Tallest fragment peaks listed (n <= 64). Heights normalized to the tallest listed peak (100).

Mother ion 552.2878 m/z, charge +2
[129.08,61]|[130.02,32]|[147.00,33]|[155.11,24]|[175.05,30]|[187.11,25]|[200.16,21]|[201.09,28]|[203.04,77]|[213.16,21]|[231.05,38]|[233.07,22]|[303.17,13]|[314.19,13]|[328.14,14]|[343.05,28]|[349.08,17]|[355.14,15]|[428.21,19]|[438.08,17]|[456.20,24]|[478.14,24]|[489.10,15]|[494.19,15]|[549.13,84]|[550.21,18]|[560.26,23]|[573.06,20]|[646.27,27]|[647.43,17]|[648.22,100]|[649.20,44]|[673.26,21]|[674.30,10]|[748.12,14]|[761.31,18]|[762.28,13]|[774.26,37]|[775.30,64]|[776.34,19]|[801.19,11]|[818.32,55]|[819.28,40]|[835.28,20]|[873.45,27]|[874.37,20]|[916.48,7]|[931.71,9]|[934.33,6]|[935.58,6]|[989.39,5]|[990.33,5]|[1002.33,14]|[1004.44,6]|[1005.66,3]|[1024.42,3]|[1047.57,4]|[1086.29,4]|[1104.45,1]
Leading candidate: GDLGLVAESSR (prob. 99%)
Elemental formula: C45H78N14O18
Precursor mass error: -0.7 ppm
Share of listed intensity explained: 33%
Bonds covered: 7 of 10
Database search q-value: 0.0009
Observed mass: 1102.561 Da
Order taken from the database: G1-L3
Fragment annotation: 648.22 [y6]; 549.13 [y5]; 818.32 [y8]; 649.20 [y6 isotope]; 175.05 [y1]; 343.05 [b4]; 478.14 [y4]; 456.20 [b5]; 550.21 [y5 isotope]; 761.31 [y7]; 349.08 [y3]; 438.08 [b5-H2O]

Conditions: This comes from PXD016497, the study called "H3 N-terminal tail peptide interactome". The sample derives from Xenopus laevis. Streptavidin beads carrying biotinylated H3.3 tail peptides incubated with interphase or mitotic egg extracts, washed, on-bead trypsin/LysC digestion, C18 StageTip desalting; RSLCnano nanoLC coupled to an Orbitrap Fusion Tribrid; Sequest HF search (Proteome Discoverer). Conditions of this sample: material: egg extract; extract: biotinylated H3.3 N-terminal tail peptide pull-down, streptavidin beads. Digestion: trypsin. Ions fragmented via HCD. MS2 resolution: low (0.5 m/z tolerance).